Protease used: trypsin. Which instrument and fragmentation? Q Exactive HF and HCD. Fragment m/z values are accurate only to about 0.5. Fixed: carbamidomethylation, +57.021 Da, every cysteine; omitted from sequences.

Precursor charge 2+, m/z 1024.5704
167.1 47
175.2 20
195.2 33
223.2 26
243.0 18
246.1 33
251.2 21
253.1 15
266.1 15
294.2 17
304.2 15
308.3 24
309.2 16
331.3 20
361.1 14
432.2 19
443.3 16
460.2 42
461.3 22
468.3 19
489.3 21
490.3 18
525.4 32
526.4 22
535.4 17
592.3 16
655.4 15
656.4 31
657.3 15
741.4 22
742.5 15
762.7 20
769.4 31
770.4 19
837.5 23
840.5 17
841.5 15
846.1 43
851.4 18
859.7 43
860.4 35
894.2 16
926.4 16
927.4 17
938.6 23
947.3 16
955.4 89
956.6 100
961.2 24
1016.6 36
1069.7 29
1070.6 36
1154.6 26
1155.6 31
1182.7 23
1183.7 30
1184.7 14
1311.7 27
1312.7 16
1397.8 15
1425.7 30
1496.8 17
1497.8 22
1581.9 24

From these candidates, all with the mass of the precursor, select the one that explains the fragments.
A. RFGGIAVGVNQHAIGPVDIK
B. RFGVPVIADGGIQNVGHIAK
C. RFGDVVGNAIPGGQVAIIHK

Option B: RFGVPVIADGGIQNVGHIAK.

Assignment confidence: 99%
What each peak is:
* 331.3 = y3
* 468.3 = y4
* 525.4 = y5
* 304.2 = b2
* 361.1 = b3
* 460.2 = b4
* 656.4 = b6
* 769.4 = b7
* 840.5 = b8
* 955.4 = b9
* 1069.7 = b11
* 535.4 = b11(2+)
* 1182.7 = b12
* 762.7 = b15(2+)
* 859.7 = b17(2+)
* 443.3 = b4-17
* 938.6 = b9-17
* 432.2 = a4
* 741.4 = a7
* 927.4 = a9
* 1154.6 = a12
* 1016.6 = precursor-17(2+)
* 657.3 = b6 13C
* 770.4 = b7 13C